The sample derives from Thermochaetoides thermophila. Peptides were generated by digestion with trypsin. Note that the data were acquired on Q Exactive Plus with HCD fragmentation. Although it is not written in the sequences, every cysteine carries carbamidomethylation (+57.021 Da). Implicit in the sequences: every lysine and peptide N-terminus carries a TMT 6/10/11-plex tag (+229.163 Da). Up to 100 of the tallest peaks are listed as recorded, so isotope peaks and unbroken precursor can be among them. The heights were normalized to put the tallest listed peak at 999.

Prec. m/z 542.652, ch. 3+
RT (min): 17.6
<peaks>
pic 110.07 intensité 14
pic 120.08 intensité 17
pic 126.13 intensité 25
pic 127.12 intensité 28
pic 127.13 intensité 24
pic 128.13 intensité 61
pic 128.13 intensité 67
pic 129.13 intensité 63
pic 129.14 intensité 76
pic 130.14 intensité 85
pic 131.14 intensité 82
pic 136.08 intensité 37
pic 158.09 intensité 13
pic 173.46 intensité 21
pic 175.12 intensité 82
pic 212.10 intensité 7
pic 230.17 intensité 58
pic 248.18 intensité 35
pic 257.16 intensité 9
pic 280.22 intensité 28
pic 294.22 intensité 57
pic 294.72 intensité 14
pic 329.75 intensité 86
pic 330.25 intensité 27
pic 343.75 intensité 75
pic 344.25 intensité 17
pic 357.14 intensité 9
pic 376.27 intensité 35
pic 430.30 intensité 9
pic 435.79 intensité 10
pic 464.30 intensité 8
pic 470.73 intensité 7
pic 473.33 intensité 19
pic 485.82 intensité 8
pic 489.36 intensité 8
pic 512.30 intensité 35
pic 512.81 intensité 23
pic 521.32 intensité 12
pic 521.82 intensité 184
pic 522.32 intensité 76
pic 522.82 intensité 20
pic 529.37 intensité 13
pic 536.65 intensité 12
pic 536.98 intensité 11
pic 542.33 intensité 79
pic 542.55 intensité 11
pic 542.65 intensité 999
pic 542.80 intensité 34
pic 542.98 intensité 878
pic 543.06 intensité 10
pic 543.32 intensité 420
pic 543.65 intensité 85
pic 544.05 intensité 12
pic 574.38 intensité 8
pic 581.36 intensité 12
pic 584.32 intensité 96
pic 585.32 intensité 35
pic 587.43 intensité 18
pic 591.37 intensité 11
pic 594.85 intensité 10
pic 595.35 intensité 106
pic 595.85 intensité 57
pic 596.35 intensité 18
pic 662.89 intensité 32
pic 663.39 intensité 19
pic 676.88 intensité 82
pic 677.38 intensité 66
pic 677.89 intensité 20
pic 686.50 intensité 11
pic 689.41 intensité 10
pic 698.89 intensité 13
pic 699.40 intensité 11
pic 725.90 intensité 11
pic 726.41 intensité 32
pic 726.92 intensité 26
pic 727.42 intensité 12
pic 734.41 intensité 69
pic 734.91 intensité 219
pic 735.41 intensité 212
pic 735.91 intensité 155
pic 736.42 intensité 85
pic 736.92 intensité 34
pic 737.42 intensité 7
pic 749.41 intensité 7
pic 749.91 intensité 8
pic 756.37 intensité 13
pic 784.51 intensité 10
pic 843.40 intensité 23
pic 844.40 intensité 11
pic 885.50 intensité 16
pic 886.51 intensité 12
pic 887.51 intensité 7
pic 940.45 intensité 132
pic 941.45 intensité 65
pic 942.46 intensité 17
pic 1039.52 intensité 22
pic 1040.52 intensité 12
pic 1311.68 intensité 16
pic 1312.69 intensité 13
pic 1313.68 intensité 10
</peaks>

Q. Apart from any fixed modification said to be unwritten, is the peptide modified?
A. No, nothing to report.

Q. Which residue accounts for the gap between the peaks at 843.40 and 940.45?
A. For a gap of 97.05, the match is proline (P), with residue mass 97.05.

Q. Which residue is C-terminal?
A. Arginine, written R.

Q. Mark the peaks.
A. 175.12 y1, 584.32 y4, 756.37 y6, 843.40 y7, 940.45 y8, 470.73 y8++, 1039.52 y9, 587.43 b1, 294.22 b1++, 686.50 b2, 343.75 b2++, 435.79 b4++, 464.30 b5++, 521.82 b6++, 595.35 b7++, 676.88 b8++, 726.41 b9++, 158.09 y1-NH3, 257.16 y2-NH3, 536.65 precursor-H2O+++, 542.65 precursor+++, 357.14 int PSGD, 120.08 immonium F, 136.08 immonium Y, 230.17 intact tag, 126.13 reporter, 127.12 reporter, 127.13 reporter, 128.13 reporter, 128.13 reporter, 129.13 reporter, 129.14 reporter, 130.14 reporter, 131.14 reporter, 294.72 b1++ iso1, 344.25 b2++ iso1, 522.32 b6++ iso1, 522.82 b6++ iso2, 536.98 precursor-H2O+++ iso1, 542.98 precursor+++ iso1, 543.32 precursor+++ iso2, 543.65 precursor+++ iso3, 585.32 y4 iso1, 595.85 b7++ iso1, 596.35 b7++ iso2, 677.38 b8++ iso1, 677.89 b8++ iso2, 726.92 b9++ iso1, 727.42 b9++ iso2, 844.40 y7 iso1, 941.45 y8 iso1, 942.46 y8 iso2, 1040.52 y9 iso1

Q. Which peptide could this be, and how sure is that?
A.
* KVPSGDFYVR (0.99)

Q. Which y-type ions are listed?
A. y1, y4, y6, y7, y8 and y9.

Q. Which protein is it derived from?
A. CBM1 domain-containing protein (CTHT_0017680, G0S2L6, Chaetomium thermophilum), residues 78 to 87.

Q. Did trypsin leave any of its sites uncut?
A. 1 altogether: after K1.

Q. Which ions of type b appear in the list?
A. b1, b2, b4, b5, b6, b7, b8 and b9.